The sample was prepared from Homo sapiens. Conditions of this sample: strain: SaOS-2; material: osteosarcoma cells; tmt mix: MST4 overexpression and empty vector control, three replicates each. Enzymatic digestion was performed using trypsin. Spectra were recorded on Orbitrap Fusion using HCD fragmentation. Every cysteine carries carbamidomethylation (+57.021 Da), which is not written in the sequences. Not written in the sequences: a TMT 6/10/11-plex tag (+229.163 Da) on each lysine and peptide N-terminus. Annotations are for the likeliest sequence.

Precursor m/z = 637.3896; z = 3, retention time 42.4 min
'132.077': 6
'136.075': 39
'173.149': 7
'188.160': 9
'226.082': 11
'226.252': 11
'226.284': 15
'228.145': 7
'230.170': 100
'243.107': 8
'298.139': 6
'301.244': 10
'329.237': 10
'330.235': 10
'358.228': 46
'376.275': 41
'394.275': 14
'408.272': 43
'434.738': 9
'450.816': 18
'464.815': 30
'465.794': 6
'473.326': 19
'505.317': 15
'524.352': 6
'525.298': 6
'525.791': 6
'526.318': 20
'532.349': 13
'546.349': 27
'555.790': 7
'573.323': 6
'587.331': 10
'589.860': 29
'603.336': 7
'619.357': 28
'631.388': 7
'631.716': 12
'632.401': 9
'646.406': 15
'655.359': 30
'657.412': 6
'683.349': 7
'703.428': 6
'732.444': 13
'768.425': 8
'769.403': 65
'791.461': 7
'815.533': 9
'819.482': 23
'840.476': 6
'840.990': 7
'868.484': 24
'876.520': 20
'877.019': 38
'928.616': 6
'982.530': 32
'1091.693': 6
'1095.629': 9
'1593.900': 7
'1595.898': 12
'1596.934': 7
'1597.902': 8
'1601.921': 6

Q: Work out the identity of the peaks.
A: intact tag 230.17 | b3^2+ 408.27 | y1 376.28 | immonium Y 136.08 | y6 982.53 | b4^2+ 464.82 | b6^2+ 589.86 | y3 619.36 | b5^2+ 546.35 | y5 819.48 | b7^2+ 646.41 | y2 505.32 | y4 732.44 | prec-17^3+ 631.72 | b1 329.24 | a1 301.24 | y7 1095.63 | b3 815.53 | y9^2+ 791.46 | prec-18^3+ 631.39 | b8^2+ 703.43 | b4 928.62 | b5 1091.69

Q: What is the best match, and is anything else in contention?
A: {"VKELYSLNEK": "99%"}

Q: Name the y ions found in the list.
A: y1, y2, y3, y4, y5, y6, y7 and y9.

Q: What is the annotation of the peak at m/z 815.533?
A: The annotation at m/z 815.533 is b3, which stands for the first 3 residues (VKE), charge 1+.

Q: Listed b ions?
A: b1, b3, b4, b5, b6, b7 and b8.

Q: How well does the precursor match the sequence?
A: Taking 637.3904 as the calculated m/z, the error equals -1.2 ppm.